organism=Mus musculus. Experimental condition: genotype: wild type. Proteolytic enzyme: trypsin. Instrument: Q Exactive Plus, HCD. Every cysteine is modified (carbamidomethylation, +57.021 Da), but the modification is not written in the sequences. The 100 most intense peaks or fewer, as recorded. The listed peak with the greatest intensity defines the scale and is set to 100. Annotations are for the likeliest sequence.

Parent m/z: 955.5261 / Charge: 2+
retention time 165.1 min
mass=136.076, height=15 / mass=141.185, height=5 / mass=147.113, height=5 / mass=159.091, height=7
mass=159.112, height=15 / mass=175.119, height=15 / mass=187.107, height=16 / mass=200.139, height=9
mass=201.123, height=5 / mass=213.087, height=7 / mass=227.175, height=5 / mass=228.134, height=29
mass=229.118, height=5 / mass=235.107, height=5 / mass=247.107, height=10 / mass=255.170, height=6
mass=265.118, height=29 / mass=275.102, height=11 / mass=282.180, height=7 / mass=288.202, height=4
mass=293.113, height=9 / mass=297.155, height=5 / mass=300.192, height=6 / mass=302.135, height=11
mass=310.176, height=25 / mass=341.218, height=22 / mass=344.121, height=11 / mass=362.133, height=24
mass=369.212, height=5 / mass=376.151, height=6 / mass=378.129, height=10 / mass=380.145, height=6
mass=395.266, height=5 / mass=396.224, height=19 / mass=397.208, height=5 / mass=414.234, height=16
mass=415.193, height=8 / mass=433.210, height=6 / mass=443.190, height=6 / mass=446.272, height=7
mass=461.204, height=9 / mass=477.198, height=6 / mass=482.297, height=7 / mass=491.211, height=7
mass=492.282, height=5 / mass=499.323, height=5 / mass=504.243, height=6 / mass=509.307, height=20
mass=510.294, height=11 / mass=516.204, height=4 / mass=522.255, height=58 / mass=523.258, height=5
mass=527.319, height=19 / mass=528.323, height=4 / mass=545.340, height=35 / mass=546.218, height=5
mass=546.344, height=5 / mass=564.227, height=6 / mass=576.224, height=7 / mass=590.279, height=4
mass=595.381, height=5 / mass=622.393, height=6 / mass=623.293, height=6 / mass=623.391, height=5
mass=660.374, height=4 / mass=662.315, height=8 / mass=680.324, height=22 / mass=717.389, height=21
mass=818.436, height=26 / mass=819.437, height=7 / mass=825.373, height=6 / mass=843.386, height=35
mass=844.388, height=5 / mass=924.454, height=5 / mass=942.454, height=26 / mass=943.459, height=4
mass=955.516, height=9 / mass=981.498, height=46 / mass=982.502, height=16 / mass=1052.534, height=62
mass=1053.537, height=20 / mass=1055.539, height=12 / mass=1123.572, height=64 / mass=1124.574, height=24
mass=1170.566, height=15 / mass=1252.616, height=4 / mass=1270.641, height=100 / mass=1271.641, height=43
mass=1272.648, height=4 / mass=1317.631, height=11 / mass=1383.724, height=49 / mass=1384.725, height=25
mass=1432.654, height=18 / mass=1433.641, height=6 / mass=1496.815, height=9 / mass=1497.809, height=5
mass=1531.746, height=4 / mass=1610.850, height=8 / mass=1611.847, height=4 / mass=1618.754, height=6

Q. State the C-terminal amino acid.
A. Arginine, i.e. R.

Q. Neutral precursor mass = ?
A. Mass (neutral) 1909.038 Da, computed as (m/z − 1.00728) × 2.

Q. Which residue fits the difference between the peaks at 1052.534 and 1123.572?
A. The gap comes to 71.038. The residue that fits is alanine (A), residue mass 71.037.

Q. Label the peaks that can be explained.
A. 175.12 y1 +R, 288.20 y2 +L, 446.27 y4 +SA, 545.34 y5 +V, 717.39 y7 +GD, 818.44 y8 +T, 981.50 y9 +Y, 1052.53 y10 +A, 1123.57 y11 +A, 1270.64 y12 +F, 1383.72 y13 +L, 1496.82 y14 +L, 1610.85 y15 +N, 187.11 b2 +SV, 300.19 b3 +I, 414.23 b4 +N, 527.32 b5 +L, 282.18 b3-H2O, 396.22 b4-H2O, 397.21 b4-NH3, 509.31 b5-H2O, 510.29 b5-NH3, 622.39 b6-H2O, 159.11 a2, 499.32 a5, 955.52 precursor^2+, 200.14 int(IN-CO), 227.18 int(LL), 228.13 int(IN), 235.11 int(AY), 247.11 int(YT-H2O), 265.12 int(YT), 302.14 int(DVS), 341.22 int(INL), 136.08 immonium Y, 528.32 b5 M+1, 546.34 y5 M+1, 623.39 b6-H2O M+1, 819.44 y8 M+1, 982.50 y9 M+1, 1053.54 y10 M+1, 1124.57 y11 M+1, 1271.64 y12 M+1, 1272.65 y12 M+2, 1384.73 y13 M+1, 1497.81 y14 M+1, 1611.85 y15 M+1

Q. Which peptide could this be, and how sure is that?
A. {"SVINLLFAAYTGDVSALR": "confident, 99%"}

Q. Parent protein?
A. Glutaminase kidney isoform, mitochondrial (Gls, D3Z7P3), residues 558 to 575.

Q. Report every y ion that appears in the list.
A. y1, y2, y4, y5, y7, y8, y9, y10, y11, y12, y13, y14 and y15.